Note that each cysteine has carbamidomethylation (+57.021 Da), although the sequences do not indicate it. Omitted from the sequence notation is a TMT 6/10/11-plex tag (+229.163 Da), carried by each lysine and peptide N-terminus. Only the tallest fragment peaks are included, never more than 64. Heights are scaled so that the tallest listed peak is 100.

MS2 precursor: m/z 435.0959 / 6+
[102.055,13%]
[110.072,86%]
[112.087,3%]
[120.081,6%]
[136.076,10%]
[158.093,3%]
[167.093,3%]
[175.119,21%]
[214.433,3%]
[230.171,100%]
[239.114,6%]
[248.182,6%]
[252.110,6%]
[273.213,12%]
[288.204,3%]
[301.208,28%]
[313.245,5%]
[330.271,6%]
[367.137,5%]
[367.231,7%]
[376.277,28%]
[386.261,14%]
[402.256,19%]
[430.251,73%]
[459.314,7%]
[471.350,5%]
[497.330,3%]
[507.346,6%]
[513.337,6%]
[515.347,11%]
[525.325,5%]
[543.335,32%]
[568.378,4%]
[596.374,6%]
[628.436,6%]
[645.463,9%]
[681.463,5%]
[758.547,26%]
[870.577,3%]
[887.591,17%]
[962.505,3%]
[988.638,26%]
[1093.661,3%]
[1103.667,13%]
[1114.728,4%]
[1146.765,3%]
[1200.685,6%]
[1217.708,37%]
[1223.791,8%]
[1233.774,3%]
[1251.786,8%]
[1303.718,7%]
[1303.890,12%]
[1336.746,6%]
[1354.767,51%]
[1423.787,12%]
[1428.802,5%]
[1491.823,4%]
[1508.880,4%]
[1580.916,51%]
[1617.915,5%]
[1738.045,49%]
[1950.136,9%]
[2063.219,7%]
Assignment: AELIKTHHNDTELIRK
Probability: 0.99
Close rivals: none
PTMs: only the fixed ones; Calculated monoisotopic mass: 2604.5320 Da; Precursor mass error: -0.1 ppm; Intensity explained: 72%; Protein: GMP synthase [glutamine-hydrolyzing] (GMPS, P49915); Position in protein: 385-400; Species: Homo sapiens; Residues whose order the peaks leave open: I14-R15
Ion assignments: 102.06 imm E, 110.07 imm H, 112.09 imm R-NH3, 230.17 whole tag, 239.11 int(TH), 252.11 int(HN), 273.21 a1, 301.21 b1, 367.14 int(HND), 376.28 y1, 402.26 a2, 430.25 b2, 459.31 int(KT), 471.35 int(IK), 507.35 b5^2, 525.33 b3-H2O, 543.34 b3, 596.37 int(KTH), 628.44 y3-NH3, 645.46 y3, 758.55 y4, 887.59 y5, 988.64 y6, 1103.67 y7, 1114.73 b6, 1200.69 y8-NH3, 1217.71 y8, 1223.79 a7, 1233.77 b7-H2O, 1251.79 b7, 1336.75 y9-H2O, 1354.77 y9, 1491.82 y10, 1617.92 b10, 1950.14 y12, 2063.22 y13

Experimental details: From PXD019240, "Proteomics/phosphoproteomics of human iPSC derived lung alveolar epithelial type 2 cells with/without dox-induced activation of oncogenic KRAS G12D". The specimen is from Homo sapiens. Conditions of this sample: strain: iPSC line with NKX2-1 GFP and SFTPC tdTomato reporters; material: iPSC-derived alveolar epithelial type 2 cells; genotype: doxycycline-inducible KRAS G12D in AAVS1; extract: whole proteome; tmt mix: doxycycline vs vehicle. The enzyme used for digestion was trypsin. The mass spectrometer was Q Exactive HF-X. The software merged each recognised isotope cluster into one peak at charge 1.